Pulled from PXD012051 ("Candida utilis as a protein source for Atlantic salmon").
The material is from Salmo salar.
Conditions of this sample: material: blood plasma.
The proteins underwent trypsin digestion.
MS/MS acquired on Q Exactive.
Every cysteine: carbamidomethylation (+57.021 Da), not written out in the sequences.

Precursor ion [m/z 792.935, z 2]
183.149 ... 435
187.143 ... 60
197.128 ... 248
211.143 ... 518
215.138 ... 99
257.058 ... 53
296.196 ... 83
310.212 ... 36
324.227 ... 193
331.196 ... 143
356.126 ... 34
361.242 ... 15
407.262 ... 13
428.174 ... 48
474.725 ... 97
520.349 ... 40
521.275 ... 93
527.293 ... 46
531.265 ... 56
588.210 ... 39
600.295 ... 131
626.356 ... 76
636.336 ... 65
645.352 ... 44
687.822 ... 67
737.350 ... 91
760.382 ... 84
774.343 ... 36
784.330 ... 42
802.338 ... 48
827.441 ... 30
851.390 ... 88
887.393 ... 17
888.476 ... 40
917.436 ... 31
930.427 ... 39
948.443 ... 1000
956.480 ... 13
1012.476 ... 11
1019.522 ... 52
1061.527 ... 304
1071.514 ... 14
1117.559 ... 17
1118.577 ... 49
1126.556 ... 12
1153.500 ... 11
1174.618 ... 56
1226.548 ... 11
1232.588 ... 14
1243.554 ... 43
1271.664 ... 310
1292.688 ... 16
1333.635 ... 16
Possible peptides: {"LTVPILPNSECTLK": 0.99}
Calculated monoisotopic mass: 1583.8593 Da; Share of listed intensity explained: 76%; Bonds covered: 9 of 13; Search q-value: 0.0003; Residues the ladder does not order: L1-T2, S9-E10, T12-K14
Marked peaks:
183.149 ... 435 (internal PI-28)
187.143 ... 60 (a2)
197.128 ... 248 (b2-18)
211.143 ... 518 (internal PI)
215.138 ... 99 (b2)
257.058 ... 53 (?)
296.196 ... 83 (b3-18)
310.212 ... 36 (internal VPI)
324.227 ... 193 (internal PIL)
331.196 ... 143 (?)
356.126 ... 34 (?)
361.242 ... 15 (y3)
407.262 ... 13 (?)
428.174 ... 48 (internal PNSE)
474.725 ... 97 (y8(2+))
520.349 ... 40 (?)
521.275 ... 93 (y4)
527.293 ... 46 (?)
531.265 ... 56 (y9(2+))
588.210 ... 39 (internal PNSEC)
600.295 ... 131 (?)
626.356 ... 76 (?)
636.336 ... 65 (y11(2+))
645.352 ... 44 (?)
687.822 ... 67 (?)
737.350 ... 91 (y6)
760.382 ... 84 (?)
774.343 ... 36 (?)
784.330 ... 42 (?)
802.338 ... 48 (?)
827.441 ... 30 (?)
851.390 ... 88 (y7)
887.393 ... 17 (?)
888.476 ... 40 (?)
917.436 ... 31 (?)
930.427 ... 39 (y8-18)
948.443 ... 1000 (y8)
956.480 ... 13 (?)
1012.476 ... 11 (?)
1019.522 ... 52 (?)
1061.527 ... 304 (y9)
1071.514 ... 14 (?)
1117.559 ... 17 (?)
1118.577 ... 49 (?)
1126.556 ... 12 (?)
1153.500 ... 11 (?)
1174.618 ... 56 (y10)
1226.548 ... 11 (?)
1232.588 ... 14 (?)
1243.554 ... 43 (?)
1271.664 ... 310 (y11)
1292.688 ... 16 (?)
1333.635 ... 16 (?)